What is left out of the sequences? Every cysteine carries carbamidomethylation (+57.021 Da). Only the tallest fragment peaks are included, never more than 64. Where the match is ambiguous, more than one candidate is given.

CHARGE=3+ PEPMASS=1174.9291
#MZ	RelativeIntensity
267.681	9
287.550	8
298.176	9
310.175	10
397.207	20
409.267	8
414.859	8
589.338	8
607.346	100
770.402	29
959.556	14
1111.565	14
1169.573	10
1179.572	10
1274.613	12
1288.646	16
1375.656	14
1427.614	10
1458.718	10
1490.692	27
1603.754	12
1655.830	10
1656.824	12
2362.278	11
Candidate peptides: {"VASIGLHPAISQYNGFYTLDTYNNLYPLSYK": "strong, 90%"}
Modified residues: none
Mass error: +4.2 ppm
Explained intensity: 74%
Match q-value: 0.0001
Protein match: Integral inner membrane protein (BATR1942_04420, A0ABN3ZAM6)
Location: 432-462
Organism: Bacillus atrophaeus
Precursor neutral mass: 3521.765 Da
Fragment annotation:
mz,ion
298.176,PLS internal
310.175,y2
397.207,y3
589.338,y5-H2O
607.346,y5
770.402,y6
959.556,b10
1111.565,y9
1274.613,y10
1375.656,y11
1458.718,b26 2+
1490.692,y12
1655.830,b16
1656.824,b16 isotope

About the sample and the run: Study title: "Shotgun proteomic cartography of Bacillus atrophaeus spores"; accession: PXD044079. The sample is from Bacillus atrophaeus ATCC 9372. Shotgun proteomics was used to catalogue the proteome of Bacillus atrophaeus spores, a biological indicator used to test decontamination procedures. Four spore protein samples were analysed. The sample: strain: ATCC 9372; material: spores; extract: SDS-PAGE single band, trypsin digest. Protein cleavage by trypsin. Instrument for these spectra: Q Exactive HF.